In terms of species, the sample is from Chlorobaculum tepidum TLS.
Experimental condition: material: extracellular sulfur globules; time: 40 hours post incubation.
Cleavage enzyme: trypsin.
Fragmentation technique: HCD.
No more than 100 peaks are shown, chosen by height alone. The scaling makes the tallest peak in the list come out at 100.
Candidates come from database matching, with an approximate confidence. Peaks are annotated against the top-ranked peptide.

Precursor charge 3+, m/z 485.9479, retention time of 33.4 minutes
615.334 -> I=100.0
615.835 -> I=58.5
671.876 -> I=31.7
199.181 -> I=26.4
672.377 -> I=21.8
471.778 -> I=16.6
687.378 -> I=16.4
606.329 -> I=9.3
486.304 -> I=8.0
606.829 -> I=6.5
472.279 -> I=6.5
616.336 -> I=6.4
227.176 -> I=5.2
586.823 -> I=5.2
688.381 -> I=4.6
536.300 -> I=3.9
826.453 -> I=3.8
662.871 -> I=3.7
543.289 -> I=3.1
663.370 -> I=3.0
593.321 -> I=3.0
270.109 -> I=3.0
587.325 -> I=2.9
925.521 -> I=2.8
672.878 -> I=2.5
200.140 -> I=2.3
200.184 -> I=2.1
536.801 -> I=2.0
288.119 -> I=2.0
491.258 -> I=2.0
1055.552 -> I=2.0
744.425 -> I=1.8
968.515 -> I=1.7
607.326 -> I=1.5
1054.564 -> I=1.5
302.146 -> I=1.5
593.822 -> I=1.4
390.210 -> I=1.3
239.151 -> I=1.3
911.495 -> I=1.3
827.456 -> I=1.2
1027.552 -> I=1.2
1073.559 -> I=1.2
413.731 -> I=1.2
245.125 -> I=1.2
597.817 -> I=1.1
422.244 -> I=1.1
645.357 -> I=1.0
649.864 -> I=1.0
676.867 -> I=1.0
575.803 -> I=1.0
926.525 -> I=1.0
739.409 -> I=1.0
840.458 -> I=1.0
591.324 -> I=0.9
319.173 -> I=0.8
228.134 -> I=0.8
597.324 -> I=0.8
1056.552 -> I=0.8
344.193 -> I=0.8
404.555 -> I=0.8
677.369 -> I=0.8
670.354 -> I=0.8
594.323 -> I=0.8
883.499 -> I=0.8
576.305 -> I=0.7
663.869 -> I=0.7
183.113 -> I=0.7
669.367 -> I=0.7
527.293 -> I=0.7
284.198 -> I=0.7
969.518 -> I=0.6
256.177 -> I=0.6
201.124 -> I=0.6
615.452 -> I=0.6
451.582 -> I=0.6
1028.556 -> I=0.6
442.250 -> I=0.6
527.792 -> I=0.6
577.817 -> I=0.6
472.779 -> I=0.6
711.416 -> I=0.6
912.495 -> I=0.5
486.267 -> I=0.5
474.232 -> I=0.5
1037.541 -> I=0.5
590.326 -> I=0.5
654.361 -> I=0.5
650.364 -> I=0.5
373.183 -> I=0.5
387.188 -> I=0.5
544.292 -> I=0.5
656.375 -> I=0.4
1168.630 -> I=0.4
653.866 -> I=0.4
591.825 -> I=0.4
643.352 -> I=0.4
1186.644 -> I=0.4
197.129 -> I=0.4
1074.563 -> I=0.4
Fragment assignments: 183.113 -> internal VT-H2O; 197.129 -> internal PV; 199.181 -> a2; 200.184 -> a2 13C; 201.124 -> internal VT; 227.176 -> b2; 245.125 -> y2-NH3; 256.177 -> internal VR; 270.109 -> internal GTE-H2O; 284.198 -> b3; 288.119 -> internal GTE; 302.146 -> y3-NH3; 319.173 -> y3; 344.193 -> y7++; 373.183 -> y4-NH3; 387.188 -> internal GTEV; 390.210 -> y4; 413.731 -> y8-NH3++; 422.244 -> y8++; 471.778 -> y9++; 472.279 -> y9++ 13C; 472.779 -> y9++ 13C2; 474.232 -> y5-NH3; 486.267 -> internal TEVR; 491.258 -> y5; 527.293 -> y10-H2O++; 527.792 -> y10-H2O++ 13C; 536.300 -> y10++; 536.801 -> y10++ 13C; 577.817 -> y11-H2O++; 586.823 -> y11++; 587.325 -> y11++ 13C; 590.326 -> y6; 606.329 -> y12-H2O++; 606.829 -> y12-H2O++ 13C; 607.326 -> y12-H2O++ 13C2; 615.334 -> y12++; 615.835 -> y12++ 13C; 616.336 -> y12++ 13C2; 662.871 -> y13-H2O++; 663.370 -> y13-H2O++ 13C; 663.869 -> y13-H2O++ 13C2; 669.367 -> y7-H2O; 670.354 -> y7-NH3; 671.876 -> y13++; 672.377 -> y13++ 13C; 672.878 -> y13++ 13C2; 687.378 -> y7; 688.381 -> y7 13C; 826.453 -> y8-NH3; 827.456 -> y8-NH3 13C; 925.521 -> y9-NH3; 926.525 -> y9-NH3 13C; 1054.564 -> y10-NH3
Shortlist:
- LLGTEVRPVTAGSR, probability 0.99
Formula: C62H110N20O20 | Cleavages seen: 11 of 13 | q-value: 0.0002 | Precursor neutral mass: 1454.822 Da